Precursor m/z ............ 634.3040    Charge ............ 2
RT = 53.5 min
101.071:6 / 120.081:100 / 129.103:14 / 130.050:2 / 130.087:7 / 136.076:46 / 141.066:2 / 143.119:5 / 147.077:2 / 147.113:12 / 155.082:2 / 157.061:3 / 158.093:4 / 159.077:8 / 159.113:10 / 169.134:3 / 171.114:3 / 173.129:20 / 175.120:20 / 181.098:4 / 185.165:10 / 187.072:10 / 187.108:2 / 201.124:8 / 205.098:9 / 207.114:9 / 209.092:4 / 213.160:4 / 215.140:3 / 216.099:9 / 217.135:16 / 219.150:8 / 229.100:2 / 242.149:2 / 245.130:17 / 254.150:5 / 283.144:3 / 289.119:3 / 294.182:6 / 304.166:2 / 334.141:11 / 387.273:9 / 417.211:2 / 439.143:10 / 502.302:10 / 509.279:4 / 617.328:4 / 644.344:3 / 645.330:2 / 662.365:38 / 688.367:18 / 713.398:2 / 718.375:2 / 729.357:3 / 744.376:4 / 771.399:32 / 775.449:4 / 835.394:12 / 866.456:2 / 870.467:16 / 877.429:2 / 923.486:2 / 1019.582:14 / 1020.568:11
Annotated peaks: y1 (175.120) | y3 (387.273) | y4 (502.302) | y5 (617.328) | y6 (688.367) | y7 (835.394) | b2 (187.072) | b3 (334.141) | y1-NH3 (158.093) | y7-CH4SO (771.399) | y8-CH4SO (870.467) | a2 (159.077) | imm F (120.081)
Likeliest peptide: DAFVM[Oxidation]ADDVLR, near certain, 99%
Modified residues: oxidation on M5 | Formula: C54H86N14O19S | Mass error: +1.6 ppm | Explained intensity: 41% | Cleavages seen: 8 of 10 | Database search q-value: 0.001 | From protein: Cell division protein FtsZ (ftsZ, A0AA87NPE4) | Residues: 186-196 | Measured neutral mass: 1266.593 Da | Order taken from the database: D1-A2, V9-L10

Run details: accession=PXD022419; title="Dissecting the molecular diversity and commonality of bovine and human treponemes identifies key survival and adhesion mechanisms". Recorded for this sample: organism: Treponema sp. T19; material: cell pellet. The digest was prepared with trypsin. Mass spectrometer: Q Exactive.